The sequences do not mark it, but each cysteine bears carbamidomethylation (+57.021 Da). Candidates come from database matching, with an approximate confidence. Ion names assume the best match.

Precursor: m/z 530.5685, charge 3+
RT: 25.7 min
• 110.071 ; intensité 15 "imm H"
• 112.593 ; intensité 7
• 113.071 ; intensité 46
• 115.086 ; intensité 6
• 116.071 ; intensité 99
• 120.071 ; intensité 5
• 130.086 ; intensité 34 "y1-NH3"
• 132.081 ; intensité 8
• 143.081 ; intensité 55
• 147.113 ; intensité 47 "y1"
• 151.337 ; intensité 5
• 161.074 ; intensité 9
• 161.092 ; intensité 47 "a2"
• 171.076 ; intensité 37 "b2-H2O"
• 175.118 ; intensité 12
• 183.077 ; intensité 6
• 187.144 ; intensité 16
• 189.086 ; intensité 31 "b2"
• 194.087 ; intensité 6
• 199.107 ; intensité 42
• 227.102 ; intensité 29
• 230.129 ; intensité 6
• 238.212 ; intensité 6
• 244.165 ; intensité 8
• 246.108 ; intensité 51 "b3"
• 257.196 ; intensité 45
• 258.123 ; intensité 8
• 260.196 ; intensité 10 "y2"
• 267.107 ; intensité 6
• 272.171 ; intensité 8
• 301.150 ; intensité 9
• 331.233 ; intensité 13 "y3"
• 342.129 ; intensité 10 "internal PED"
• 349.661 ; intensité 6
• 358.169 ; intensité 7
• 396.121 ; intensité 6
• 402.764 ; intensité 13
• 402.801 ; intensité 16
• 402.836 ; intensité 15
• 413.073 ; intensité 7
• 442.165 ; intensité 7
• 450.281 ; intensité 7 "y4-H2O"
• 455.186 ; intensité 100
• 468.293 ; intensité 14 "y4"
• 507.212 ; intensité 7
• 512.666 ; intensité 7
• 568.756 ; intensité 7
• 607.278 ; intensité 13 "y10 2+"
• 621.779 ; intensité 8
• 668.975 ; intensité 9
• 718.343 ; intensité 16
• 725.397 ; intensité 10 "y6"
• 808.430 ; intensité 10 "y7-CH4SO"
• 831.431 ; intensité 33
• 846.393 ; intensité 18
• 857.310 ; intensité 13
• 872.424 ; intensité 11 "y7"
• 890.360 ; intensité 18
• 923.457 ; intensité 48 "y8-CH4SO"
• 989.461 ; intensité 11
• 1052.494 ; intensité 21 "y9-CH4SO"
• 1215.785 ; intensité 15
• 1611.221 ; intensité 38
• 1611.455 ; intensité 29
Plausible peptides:
* STGMPEDM[+15.9949]QEHAIK	almost certain, 99%
PTMs: oxidation on M8; Molecular formula: C64H104N18O25S2; Calculated monoisotopic mass: 1588.6861 Da; Matched intensity: 33%; Backbone bonds with an ion: 9 of 13; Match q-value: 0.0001; Protein match: Dynein light chain (c3412_g1_i1, A0A146MGF5); Protein's organism: Schistosoma mansoni; Precursor neutral mass: 1588.684 Da; Stretches of unproven order: S1-T2, P5-D7, Q9-E10

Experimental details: The biological material was derived from Schistosoma mansoni. The sample: material: esophageal fragment of adult worm; time: adult, 45 days after mouse infection. Digested with trypsin. The instrument was Q Exactive HF.